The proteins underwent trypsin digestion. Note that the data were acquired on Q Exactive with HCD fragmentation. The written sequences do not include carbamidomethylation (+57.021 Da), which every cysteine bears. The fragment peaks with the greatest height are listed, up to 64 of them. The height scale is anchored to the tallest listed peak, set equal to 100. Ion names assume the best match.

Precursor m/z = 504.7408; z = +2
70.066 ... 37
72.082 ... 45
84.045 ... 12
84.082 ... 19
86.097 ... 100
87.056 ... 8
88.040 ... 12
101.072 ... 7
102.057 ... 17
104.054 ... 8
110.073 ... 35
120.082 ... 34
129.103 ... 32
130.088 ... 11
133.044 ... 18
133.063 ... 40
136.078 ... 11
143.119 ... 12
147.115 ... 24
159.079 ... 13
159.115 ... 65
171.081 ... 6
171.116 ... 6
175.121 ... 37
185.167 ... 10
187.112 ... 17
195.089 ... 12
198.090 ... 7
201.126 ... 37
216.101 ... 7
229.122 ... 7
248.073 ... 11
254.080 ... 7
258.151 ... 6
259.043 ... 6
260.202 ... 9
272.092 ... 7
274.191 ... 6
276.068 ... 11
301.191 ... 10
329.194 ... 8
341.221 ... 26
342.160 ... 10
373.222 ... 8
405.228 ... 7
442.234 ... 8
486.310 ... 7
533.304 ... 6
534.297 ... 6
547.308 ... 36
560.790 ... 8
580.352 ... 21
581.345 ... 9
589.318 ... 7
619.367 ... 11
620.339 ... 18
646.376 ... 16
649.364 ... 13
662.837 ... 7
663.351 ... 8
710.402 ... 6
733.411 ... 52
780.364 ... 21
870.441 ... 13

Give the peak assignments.
175.121 y1 +R; 274.191 y2 +V; 547.308 y4 +CL; 646.376 y5 +V; 733.411 y6 +S; 276.068 b2 +DC; 88.040 a1; 248.073 a2; 72.082 imm(V); 86.097 imm(L/I); 133.044 imm(C(cam))

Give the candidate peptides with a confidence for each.
DCSVCLVR
Certainty: very strong

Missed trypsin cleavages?
No.